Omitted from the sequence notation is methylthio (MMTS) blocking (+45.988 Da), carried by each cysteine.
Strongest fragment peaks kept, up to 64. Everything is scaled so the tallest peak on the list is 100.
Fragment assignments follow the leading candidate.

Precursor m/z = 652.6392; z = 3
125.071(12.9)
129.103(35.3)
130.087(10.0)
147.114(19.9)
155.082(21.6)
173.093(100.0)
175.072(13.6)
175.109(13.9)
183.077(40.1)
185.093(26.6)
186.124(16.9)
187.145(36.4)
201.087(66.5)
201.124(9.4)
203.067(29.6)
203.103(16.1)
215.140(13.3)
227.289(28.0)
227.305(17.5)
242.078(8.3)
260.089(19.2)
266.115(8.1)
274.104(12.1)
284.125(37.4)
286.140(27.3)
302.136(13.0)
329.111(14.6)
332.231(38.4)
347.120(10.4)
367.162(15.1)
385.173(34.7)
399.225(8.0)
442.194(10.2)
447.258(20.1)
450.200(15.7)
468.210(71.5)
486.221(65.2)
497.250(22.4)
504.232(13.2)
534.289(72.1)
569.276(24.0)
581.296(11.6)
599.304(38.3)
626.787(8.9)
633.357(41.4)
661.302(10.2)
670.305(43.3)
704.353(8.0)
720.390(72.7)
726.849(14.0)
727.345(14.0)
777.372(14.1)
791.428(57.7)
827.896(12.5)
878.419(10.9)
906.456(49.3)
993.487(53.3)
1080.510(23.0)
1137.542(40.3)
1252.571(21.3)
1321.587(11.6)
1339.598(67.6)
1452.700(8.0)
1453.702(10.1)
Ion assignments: y1+ 147.114, y3+ 332.231, y4+ 447.258, y5+ 534.289, y6+ 633.357, y7+ 720.390, y8+ 791.428, y9+ 906.456, y10+ 993.487, y10++ 497.250, y12+ 1137.542, y12++ 569.276, y13+ 1252.571, y13++ 626.787, y14+ 1339.598, y14++ 670.305, y15+ 1452.700, y15++ 726.849, y16++ 777.372, y17++ 827.896, y18++ 878.419, b2+ 201.087, b3+ 302.136, b5+ 504.232, b7+ 704.353, y1-H2O+ 129.103, y1-NH3+ 130.087, y14-H2O+ 1321.587, y14-H2O++ 661.302, b2-H2O+ 183.077, b3-H2O+ 284.125, b4-H2O+ 385.173, b5-H2O+ 486.221, b6-H2O+ 599.304, a2+ 173.093, int(SS) 175.072, int(TT-CO) 175.109, int(TT-H2O) 185.093, int(GK) 186.124, int(TI-CO) 187.145, int(IS) 201.124, int(SD) 203.067, int(TT) 203.103, int(TI) 215.140, int(SDG-H2O) 242.078, int(SDG) 260.089, int(SDA) 274.104, int(SDGS) 347.120, y15++ M+1 727.345, y15+ M+1 1453.702
Possible sequences: {"[+26.0157]-SSTTTISDGSSDASVSDGKK": "probable"}
PTMs: an acetaldehyde adduct on the N-terminus; Monoisotopic mass: 1954.8967 Da; Share of listed intensity explained: 84%

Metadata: The sample comes from Arabidopsis thaliana. Enzyme used for proteolysis: trypsin. These are HCD spectra acquired on Orbitrap Exploris 480.